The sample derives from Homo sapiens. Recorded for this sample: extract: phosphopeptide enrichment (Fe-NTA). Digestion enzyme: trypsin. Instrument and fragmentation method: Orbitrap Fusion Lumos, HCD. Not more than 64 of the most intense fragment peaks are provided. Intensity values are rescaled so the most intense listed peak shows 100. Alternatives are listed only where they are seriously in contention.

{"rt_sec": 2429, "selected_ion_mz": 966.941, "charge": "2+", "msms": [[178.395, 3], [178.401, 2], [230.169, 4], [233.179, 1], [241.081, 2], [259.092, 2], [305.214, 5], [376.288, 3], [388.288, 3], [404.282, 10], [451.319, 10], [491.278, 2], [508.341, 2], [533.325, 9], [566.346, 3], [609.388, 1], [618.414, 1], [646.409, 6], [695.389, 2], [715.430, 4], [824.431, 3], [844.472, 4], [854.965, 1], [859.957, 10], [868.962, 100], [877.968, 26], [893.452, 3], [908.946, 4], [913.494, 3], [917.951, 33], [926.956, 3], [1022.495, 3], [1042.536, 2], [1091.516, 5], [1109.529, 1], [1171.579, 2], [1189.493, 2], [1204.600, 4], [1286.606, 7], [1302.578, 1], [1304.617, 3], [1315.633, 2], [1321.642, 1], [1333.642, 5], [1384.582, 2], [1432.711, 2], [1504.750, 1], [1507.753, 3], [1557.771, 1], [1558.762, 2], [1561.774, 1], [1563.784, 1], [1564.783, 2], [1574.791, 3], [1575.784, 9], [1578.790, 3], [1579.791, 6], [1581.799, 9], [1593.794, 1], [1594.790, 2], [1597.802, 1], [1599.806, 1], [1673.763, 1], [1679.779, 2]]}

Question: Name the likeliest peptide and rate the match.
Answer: (tmtpro)-VELS(ph)ES(ph)EEDK(tmtpro)
Estimated probability: 99%

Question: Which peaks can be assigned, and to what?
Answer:
305.21,intact tag
376.29,a1+
404.28,b1+
451.32,y1+
533.33,b2+
566.35,y2+
618.41,a3+
646.41,b3+
695.39,y3+
715.43,b4-H3PO4+
824.43,y4+
844.47,b5-H3PO4+
893.45,y5-H3PO4+
917.95,p-H3PO4++
1022.50,y6-H3PO4+
1189.49,y7-H3PO4+
1302.58,y8-H3PO4+
1384.58,b9-H3PO4+

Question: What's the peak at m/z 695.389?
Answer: The peak at m/z 695.389 is assigned to y3+, which represents the last 3 residues (EDK), charge 1+.

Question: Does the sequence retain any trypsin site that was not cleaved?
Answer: There are none.

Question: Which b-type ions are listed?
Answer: b1, b2 and b3.

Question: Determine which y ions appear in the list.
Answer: y1, y2, y3 and y4.